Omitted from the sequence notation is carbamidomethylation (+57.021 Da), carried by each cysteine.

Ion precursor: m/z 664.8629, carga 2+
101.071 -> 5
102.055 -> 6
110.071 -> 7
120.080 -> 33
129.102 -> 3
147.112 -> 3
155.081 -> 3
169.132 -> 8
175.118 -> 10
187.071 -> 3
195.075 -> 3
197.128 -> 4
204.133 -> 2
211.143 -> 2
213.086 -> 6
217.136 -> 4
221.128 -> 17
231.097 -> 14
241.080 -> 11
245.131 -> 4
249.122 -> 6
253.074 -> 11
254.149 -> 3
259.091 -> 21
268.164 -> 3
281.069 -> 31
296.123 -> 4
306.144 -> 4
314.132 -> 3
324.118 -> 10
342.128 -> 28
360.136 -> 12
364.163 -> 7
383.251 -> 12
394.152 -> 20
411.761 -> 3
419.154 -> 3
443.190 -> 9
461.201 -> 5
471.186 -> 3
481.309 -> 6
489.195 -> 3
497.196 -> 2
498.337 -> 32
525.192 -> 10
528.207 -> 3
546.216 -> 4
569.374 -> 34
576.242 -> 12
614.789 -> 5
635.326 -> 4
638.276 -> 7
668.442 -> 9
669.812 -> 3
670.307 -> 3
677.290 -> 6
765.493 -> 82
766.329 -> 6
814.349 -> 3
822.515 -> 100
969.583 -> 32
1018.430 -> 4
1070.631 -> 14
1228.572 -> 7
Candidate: EETFGPVAPLIR
Estimated confidence: 0.99
Molecular formula: C61H97N15O18
Theoretical neutral mass: 1327.7136 Da
Explained intensity: 70%
Backbone bonds with an ion: 8 of 11
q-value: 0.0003
From protein: Succinate-semialdehyde dehydrogenase (LOC116301406, A0A6P8IHX6)
Position in protein: 397-408
Measured neutral mass: 1327.711 Da
Residues the ladder does not order: P9-I11
Annotated peaks:
ion	m/z
a1	102.06
imm. F	120.08
internal GP	155.08
internal PV-CO	169.13
y1	175.12
internal PV	197.13
internal PL	211.14
internal TF-CO	221.13
a2	231.10
b2-H2O	241.08
internal TF	249.12
internal GPV	254.15
b2	259.09
internal PVA	268.16
internal TFG	306.14
b3-H2O	342.13
b3	360.14
y7²⁺	383.25
y8²⁺	411.76
y4-NH3	481.31
b4-H2O	489.20
y4	498.34
b5-H2O	546.22
y5	569.37
y6	668.44
y7	765.49
y8	822.52
y9	969.58
y10	1070.63

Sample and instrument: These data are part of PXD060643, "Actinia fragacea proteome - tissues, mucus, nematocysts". Organism: Actinia fragacea. Protease: trypsin. Fragmentation was carried out by HCD, with Q Exactive HF as the instrument.